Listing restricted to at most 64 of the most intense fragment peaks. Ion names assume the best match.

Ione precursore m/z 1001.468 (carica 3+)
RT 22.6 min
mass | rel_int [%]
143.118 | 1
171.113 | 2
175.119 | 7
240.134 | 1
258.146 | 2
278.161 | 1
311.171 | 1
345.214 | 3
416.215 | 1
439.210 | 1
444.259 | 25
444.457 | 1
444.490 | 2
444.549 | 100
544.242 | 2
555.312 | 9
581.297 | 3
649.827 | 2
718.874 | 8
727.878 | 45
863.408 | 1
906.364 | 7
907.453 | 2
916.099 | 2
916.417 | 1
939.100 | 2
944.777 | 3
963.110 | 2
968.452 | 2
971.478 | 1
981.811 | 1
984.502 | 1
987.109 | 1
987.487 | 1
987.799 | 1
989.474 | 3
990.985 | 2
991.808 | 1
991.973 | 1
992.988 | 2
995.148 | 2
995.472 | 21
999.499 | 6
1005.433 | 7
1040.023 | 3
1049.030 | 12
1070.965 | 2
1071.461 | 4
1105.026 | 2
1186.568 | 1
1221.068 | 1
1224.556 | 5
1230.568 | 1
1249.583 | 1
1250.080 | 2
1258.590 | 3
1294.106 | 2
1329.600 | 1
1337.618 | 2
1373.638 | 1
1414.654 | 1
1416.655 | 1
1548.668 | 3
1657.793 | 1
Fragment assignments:
y(1) +R	175.119
y(4) +SHR	555.312
y(4)²⁺	278.161
y(10)²⁺	581.297
y(12)²⁺ +HR	727.878
y(15)²⁺ +PFN(deam)	907.453
y(17)²⁺ +PS	999.499
y(18)²⁺ +V	1049.030
y(20)²⁺ +C(cam)D	1186.568
y(22)²⁺ +GS	1258.590
y(23)²⁺ +A	1294.106
y(24)²⁺ +S	1337.618
y(26)²⁺ +SA	1416.655
y(26)³⁺	944.777
y(27)³⁺ +A	968.452
b(2) +VA	171.113
b(3) +S	258.146
b(5) +AS	416.215
b(10)	906.364
b(11) +V	1005.433
b(16)	1548.668
b(24)²⁺	1224.556
b(27)²⁺ +SHR	1414.654
y(12)-H2O²⁺	718.874
y(17)-NH3²⁺	990.985
y(18)-H2O²⁺	1040.023
y(21)-H2O²⁺	1221.068
y(22)-H2O²⁺	1249.583
y(22)-NH3²⁺	1250.080
b(3)-H2O	240.134
b(4)-H2O	311.171
a(2)	143.118
prec-H2O³⁺	995.472
int(PSPFN(deam))	544.242
Candidate: VASASAGSC(cam)DVPSPFN(deam)HRPGSHLDSHRR
Est. probability: 90%
Alternative assignments: none
Modified residues: carbamidomethylation on C9 and deamidation on N16; Theoretical neutral mass: 3001.3961 Da; Matched intensity: 50%; Species: Homo sapiens; Precursor neutral mass: 3001.382 Da; Stretches of unproven order: G7-S8, C9-D10, P12-S13, P14-N16, H17-R18, P19-D24, S25-R27

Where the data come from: The material is from Homo sapiens. Proteins were proteolysed with trypsin. Spectra were acquired by HCD fragmentation.